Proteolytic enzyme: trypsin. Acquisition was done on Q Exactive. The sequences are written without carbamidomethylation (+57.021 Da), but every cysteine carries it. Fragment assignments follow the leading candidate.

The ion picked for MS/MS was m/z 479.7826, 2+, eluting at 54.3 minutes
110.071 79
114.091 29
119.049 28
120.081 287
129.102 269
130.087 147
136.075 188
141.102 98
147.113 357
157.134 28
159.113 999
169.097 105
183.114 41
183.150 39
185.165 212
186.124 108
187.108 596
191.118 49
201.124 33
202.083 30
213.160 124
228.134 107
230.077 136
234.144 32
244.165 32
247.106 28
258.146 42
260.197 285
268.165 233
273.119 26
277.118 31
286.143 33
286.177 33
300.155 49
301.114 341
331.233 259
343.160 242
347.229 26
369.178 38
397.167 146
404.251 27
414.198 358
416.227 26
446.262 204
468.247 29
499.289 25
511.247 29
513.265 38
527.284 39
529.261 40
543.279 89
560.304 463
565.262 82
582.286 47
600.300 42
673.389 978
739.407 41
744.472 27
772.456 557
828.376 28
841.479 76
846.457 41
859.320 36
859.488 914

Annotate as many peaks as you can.
y1 147.113; y6 673.389; y7 772.456; y8 859.488; b2 187.108; b3 286.177; b5 499.289; y1-H2O 129.102; y1-NH3 130.087; y2-NH3 201.124; y8-H2O 841.479; b2-H2O 169.097; b3-H2O 268.165; a2 159.113; VL-CO internal 185.165; VL internal 213.160

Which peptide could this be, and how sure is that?
VSVNVLEAK
Conf.: 95%

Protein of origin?
Phytocyanin domain-containing protein (LOC101257640, K4DFY1), residues 116 to 124.

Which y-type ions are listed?
y1, y6, y7 and y8.

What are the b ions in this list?
b2, b3 and b5.

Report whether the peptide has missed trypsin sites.
None.